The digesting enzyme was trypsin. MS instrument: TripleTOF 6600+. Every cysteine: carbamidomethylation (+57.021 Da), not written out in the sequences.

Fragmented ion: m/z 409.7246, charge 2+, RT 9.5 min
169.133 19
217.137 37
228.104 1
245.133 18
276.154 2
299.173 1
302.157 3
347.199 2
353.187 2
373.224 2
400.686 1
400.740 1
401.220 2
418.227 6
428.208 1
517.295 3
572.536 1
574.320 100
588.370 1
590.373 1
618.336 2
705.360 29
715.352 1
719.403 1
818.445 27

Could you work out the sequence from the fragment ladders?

Since the precursor at m/z 409.7246 has charge 2+, its neutral mass is 817.435 Da.

y ladder as read from the C-terminus, with water plus a proton (19.018) as the base:
y2 276.154: +257.136 = a gap consistent with A + W, or E + K, or R + T
y3 347.199: +71.045 = A
y4 418.227: +71.028 = A
y5 517.295: +99.068 = V
y6 574.320: +57.025 = G
y7 705.360: +131.040 = M
Going from the last y ion to the whole peptide (MH+): 113.08 = L/I

b series (read from the N-terminus; start 1.007, a proton):
b2 245.133: +244.126 = a gap consistent with F + P, or L/I + M
b3 302.157: +57.024 = G
b4 401.220: +99.063 = V

Putting the steps together: LMGVAA[gap 257.136]. This is not a full sequence. Any L could be I.

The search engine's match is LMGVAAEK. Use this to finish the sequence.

The gap of 257.136 is EK, calculated 257.138.
The peptide's calculated mass is 817.437 Da.

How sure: 99%
Identified fragments: 276.154 y2 +EK; 347.199 y3 +A; 418.227 y4 +A; 517.295 y5 +V; 574.320 y6 +G; 705.360 y7 +M; 353.187 y7 2+; 245.133 b2 +LM; 302.157 b3 +G; 401.220 b4 +V; 217.137 a2; 373.224 a4; 818.445 parent; 299.173 internal GVAA